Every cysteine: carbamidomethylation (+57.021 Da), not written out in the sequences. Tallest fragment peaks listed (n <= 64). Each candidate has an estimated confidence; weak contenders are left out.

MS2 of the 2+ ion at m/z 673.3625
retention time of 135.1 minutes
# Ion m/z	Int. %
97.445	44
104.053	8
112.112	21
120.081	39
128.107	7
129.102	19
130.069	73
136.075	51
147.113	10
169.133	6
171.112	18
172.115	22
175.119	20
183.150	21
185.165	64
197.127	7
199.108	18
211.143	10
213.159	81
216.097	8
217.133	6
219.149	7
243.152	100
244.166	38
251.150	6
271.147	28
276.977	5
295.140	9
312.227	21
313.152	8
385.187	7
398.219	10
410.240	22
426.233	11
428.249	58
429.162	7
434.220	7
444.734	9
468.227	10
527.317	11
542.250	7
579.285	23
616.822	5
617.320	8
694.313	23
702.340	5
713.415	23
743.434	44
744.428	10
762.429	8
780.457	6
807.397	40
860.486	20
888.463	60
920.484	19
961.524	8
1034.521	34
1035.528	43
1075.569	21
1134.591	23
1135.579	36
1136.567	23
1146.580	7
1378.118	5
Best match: LPTNLLDQFER (near certain)
Formula: C60H96N16O19
Calculated mass: 1344.7038 Da
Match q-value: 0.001
Protein: Disks large-associated protein 1 (Dlgap1, Q9D415)
Residues: 99-109
Precursor neutral mass: 1344.710 Da
Order taken from the database: Q8-E10
Peaks accounted for:
y1	175.119
y4	579.285
y5	694.313
y6	807.397
y7	920.484
y8	1034.521
y9	1135.579
y10^2+	616.822
b2	211.143
b4	426.233
a2	183.150
imm F	120.081
y8 13C	1035.528

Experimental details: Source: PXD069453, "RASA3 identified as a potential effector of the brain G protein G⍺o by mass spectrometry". Material from Mus musculus was analysed. Sample details: material: whole brain lysate immunoprecipitate; treatment: anti-Gαo IP, GTPγS; dose: 100 µM nucleotide; extract: gel plug in-gel tryptic digest. Cleaved with trypsin. Fragment spectra were generated by HCD and measured on Q Exactive Plus.